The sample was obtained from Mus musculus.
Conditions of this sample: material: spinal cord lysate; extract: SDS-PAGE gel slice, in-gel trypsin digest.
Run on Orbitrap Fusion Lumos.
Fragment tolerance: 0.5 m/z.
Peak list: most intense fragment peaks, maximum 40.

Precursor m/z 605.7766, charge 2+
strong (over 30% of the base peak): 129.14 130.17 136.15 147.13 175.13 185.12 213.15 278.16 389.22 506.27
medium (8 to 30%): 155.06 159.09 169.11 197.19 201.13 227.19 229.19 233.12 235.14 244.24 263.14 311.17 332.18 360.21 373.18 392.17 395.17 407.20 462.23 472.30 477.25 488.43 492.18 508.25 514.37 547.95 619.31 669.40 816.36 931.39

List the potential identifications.
#1 [Gln->pyro-Glu]-QAPDFYVEMK, probability 99%

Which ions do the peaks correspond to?
y2 at 278.16; y1 at 147.13; y3-H2O at 389.22; imm Y at 136.15; y1-H2O at 129.14; y4 at 506.27; b4 at 395.17; y5 at 669.40; y7 at 931.39; y3 at 407.20; y6 at 816.36; b3-NH3 at 263.14; a2 at 155.06

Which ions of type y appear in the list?
y1, y2, y3, y4, y5, y6 and y7.

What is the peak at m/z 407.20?
m/z 407.20, ion y3, the last 3 residues (EMK), charge 1+.

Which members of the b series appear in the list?
b4.

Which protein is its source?
Ankyrin repeat domain-containing protein 13D (Ankrd13d, Q6PD24), residues 117 to 126.